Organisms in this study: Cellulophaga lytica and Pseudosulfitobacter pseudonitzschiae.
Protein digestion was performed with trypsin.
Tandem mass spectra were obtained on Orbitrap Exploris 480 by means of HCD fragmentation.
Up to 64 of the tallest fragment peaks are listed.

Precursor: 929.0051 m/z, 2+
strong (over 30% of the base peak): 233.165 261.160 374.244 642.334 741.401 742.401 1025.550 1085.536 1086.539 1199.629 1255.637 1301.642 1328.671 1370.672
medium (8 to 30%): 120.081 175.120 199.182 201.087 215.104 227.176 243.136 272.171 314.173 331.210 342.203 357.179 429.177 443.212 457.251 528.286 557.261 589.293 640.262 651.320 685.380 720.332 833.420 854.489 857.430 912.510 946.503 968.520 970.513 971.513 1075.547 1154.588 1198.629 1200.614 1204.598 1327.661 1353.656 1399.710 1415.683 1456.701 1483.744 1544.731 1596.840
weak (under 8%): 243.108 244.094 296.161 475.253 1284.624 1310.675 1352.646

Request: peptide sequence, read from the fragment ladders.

The 2+ precursor at m/z 929.0051 corresponds to a neutral mass of 1855.996 Da.

Starting from water plus a proton (19.018), the y series reads from the C-terminus:
y1 175.120: +156.102 = R
y2 272.171: +97.051 = P
y4 457.251: +185.080 = tentatively A + N, or G + Q, order unknown
y5 528.286: +71.035 = A
y6 642.334: +114.048 = N
y7 741.401: +99.067 = V
y8 854.489: +113.088 = L/I
y9 968.520: +114.031 = N
y10 1025.550: +57.030 = G
y11 1154.588: +129.038 = E
y12 1255.637: +101.049 = T
y13 1370.672: +115.035 = D
y14 1483.744: +113.072 = L/I
y15 1596.840: +113.096 = L/I
Step from the last y ion to MH+: 260.16 = tentatively F + L/I, order unknown

b series, N-terminal residue first, counted from a proton (1.007):
b2 261.160: +260.153 = tentatively F + L/I, order unknown
b3 374.244: +113.084 = L/I

Putting the steps together: [gap 260.153]LLDTEGNLVNA[gap 185.080]PR. This is not a full sequence. L is written for L/I.

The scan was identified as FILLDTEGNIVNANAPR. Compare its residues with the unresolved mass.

The gap of 260.153 is FI, calculated 260.152.
The gap of 185.080 is NA, calculated 185.080.
Calculated mass 1855.979 Da; observed 1855.996 Da.

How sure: 90%
Fragment annotation:
| m/z | ion |
|---|---|
| 120.081 | imm(F) |
| 175.120 | y(1) |
| 199.182 | int. IL-CO |
| 227.176 | int. IL |
| 233.165 | a(2) |
| 261.160 | b(2) |
| 272.171 | y(2) |
| 342.203 | int. LLD |
| 374.244 | b(3) |
| 457.251 | y(4) |
| 528.286 | y(5) |
| 642.334 | y(6) |
| 685.380 | b(6)-H2O |
| 741.401 | y(7) |
| 854.489 | y(8) |
| 968.520 | y(9) |
| 1025.550 | y(10) |
| 1154.588 | y(11) |
| 1198.629 | b(11)-NH3 |
| 1255.637 | y(12) |
| 1352.646 | y(13)-H2O |
| 1353.656 | y(13)-NH3 |
| 1370.672 | y(13) |
| 1483.744 | y(14) |
| 1596.840 | y(15) |